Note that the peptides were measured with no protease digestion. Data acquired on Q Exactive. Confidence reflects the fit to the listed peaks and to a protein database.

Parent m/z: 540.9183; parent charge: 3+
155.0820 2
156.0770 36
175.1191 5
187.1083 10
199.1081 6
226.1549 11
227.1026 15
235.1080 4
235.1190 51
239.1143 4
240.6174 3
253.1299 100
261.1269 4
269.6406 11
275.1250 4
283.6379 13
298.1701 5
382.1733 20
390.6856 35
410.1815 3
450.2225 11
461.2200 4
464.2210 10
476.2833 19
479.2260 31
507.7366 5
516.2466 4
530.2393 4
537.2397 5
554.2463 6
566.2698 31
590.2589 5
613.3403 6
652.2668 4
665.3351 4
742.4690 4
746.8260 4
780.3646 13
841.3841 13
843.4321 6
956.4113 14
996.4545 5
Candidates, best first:
* KGQDHVDFSQPEPH | 0.99
Mods: none
Molecular formula: C70H101N21O24
Error: +0.1 ppm
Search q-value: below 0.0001
Measured neutral mass: 1619.733 Da
Order taken from the database: G2-H5
Assigned peaks:
* 156.0770 = y1
* 199.1081 = int PE-CO
* 227.1026 = int PE
* 235.1080 = int FS
* 235.1190 = y2-H2O
* 253.1299 = y2
* 275.1250 = b5-NH3++
* 283.6379 = b5++
* 382.1733 = y3
* 390.6856 = b7++
* 461.2200 = y4-H2O
* 464.2210 = b8++
* 479.2260 = y4
* 507.7366 = b9++
* 566.2698 = b5
* 590.2589 = y5-NH3
* 665.3351 = b6
* 746.8260 = y13++
* 780.3646 = b7
* 841.3841 = y7
* 956.4113 = y8
* 996.4545 = b9-H2O